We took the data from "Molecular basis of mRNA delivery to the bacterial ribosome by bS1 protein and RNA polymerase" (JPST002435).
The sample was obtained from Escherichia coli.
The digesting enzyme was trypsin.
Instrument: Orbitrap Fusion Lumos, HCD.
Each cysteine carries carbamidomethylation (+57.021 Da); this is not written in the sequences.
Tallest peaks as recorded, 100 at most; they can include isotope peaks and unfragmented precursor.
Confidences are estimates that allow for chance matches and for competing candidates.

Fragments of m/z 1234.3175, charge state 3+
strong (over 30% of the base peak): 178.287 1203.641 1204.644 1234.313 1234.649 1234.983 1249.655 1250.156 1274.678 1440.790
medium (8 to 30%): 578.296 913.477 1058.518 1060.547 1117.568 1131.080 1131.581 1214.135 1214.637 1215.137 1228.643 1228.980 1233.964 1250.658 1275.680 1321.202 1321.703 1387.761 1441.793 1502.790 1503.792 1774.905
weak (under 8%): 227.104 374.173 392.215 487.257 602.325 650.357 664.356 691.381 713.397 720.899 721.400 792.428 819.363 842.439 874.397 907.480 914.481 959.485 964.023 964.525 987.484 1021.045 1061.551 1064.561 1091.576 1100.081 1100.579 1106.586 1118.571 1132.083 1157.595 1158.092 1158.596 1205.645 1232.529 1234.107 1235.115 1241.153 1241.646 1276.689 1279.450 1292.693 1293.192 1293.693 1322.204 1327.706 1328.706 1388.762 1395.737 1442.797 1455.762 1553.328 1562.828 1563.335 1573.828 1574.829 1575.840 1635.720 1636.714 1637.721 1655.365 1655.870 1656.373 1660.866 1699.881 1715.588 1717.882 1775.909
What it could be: unidentified